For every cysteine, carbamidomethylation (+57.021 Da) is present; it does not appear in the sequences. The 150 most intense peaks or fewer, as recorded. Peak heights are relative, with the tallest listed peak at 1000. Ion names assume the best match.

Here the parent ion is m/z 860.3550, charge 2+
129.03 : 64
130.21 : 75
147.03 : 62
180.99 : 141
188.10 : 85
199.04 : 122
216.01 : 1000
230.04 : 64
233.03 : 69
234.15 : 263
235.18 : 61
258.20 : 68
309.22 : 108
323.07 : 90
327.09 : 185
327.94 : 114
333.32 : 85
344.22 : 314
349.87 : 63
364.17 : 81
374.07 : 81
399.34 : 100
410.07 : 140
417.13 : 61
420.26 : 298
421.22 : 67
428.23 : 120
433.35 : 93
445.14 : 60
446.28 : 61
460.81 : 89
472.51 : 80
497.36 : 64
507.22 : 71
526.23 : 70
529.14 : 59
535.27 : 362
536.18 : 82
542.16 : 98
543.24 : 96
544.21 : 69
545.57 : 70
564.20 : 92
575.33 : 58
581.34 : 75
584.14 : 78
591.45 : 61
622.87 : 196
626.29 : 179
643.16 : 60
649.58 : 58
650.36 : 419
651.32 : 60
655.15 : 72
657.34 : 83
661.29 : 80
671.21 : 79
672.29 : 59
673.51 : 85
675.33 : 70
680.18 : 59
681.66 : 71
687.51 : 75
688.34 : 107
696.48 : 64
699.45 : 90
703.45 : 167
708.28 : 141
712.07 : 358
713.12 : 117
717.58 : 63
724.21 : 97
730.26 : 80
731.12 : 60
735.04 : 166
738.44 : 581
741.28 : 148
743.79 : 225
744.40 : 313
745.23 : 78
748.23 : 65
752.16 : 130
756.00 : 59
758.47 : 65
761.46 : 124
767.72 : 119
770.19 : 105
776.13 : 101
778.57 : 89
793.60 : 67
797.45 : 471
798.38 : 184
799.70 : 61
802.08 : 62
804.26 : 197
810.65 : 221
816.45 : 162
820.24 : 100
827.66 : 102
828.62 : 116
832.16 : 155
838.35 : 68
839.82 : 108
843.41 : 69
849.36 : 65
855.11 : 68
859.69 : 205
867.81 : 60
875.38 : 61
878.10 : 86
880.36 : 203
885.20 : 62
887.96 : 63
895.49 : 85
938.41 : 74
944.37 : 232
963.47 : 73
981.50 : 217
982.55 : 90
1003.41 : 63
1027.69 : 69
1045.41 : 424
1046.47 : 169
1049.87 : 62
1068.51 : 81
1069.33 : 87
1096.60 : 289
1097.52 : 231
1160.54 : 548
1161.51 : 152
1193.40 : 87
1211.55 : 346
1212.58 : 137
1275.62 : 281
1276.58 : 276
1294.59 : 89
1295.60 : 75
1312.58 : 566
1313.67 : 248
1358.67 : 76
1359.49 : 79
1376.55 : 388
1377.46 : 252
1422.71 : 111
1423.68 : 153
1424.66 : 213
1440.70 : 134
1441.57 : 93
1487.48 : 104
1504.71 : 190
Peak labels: 147.03 -> y1; 234.15 -> y2; 333.32 -> y3; 420.26 -> y4; 535.27 -> y5; 650.36 -> y6; 797.45 -> y7; 399.34 -> y7²⁺; 944.37 -> y8; 1045.41 -> y9; 1160.54 -> y10; 1275.62 -> y11; 1376.55 -> y12; 1504.71 -> y13; 216.01 -> b2; 344.22 -> b3; 445.14 -> b4; 675.33 -> b6; 776.13 -> b7; 129.03 -> y1-H2O; 130.21 -> y1-NH3; 1358.67 -> y12-H2O; 199.04 -> b2-NH3; 327.09 -> b3-NH3; 428.23 -> b4-NH3; 542.16 -> b5-H2O; 657.34 -> b6-H2O; 188.10 -> a2; 417.13 -> a4; 421.22 -> y4 M+1; 536.18 -> y5 M+1; 651.32 -> y6 M+1; 798.38 -> y7 M+1; 1046.47 -> y9 M+1; 1161.51 -> y10 M+1; 1276.58 -> y11 M+1; 1377.46 -> y12 M+1
Possible sequences:
1) SQQTDDTM(+15.99)FDDSVSK, confident
Formula: C68H106N18O32S
Calculated mass: 1718.6941 Da
Error: +0.8 ppm
Matched intensity: 37%
Residues the ladder does not order: S1-Q2

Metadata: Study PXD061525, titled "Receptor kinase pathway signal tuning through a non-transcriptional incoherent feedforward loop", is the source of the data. The sample was taken from Arabidopsis thaliana. The study asks how CLE45 peptide signalling through the receptor kinase BAM3 regulates its downstream effector MAKR5 in Arabidopsis vascular development. MAKR5-GFP was immunoprecipitated from wild-type or bam3-2 backgrounds after mock or CLE45 treatment in three experiments (roots, seedlings, VISUAL-assay cotyledons). Interactors and MAKR5 phosphorylation were analysed by LC-MS/MS. Sample details: treatment: CLE45 peptide; material: roots; dose: 20 nM; time: 3 h treatment; extract: anti-GFP immunoprecipitate, gel lane 15-250 kDa. The proteins were cleaved with trypsin. Instrument used: Orbitrap Fusion. MS2 resolution: low (0.5 m/z tolerance).